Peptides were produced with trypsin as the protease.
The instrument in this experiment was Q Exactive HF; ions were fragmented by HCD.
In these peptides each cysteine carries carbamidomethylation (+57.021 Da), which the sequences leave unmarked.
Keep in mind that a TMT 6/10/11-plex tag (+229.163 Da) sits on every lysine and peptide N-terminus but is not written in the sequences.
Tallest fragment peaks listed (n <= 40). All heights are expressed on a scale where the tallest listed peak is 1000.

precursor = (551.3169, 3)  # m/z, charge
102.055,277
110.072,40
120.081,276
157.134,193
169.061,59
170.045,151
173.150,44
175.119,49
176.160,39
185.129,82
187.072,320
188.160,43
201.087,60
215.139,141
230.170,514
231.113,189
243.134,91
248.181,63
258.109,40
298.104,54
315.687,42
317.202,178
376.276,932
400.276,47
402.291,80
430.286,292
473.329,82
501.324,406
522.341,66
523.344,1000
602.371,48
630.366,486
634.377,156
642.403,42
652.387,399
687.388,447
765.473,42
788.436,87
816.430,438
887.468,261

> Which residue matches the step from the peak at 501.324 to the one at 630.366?
Measured gap 129.042 versus residue mass 129.043: a match to glutamate (E).

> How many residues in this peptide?
11 residues long.

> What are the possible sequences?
{"SLAEGEALEFK": 0.99}

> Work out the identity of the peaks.
102.055 = immonium E, 120.081 = immonium F, 157.134 = int(LA-CO), 169.061 = int(EG-H2O), 185.129 = int(LA), 187.072 = int(EG), 201.087 = int(AE), 215.139 = int(LE-CO), 230.170 = cleaved tag, 243.134 = int(LE), 258.109 = int(AEG), 317.202 = b1, 376.276 = y1, 402.291 = a2, 430.286 = b2, 473.329 = a3, 501.324 = b3, 523.344 = y2, 602.371 = a4, 630.366 = b4, 634.377 = y3-H2O, 652.387 = y3, 687.388 = b5, 765.473 = y4, 788.436 = a6, 816.430 = b6, 887.468 = b7

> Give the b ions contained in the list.
b1, b2, b3, b4, b5, b6 and b7.

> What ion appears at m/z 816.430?
The peak at m/z 816.430 is assigned to b6, which represents the first 6 residues (SLAEGE), charge 1+.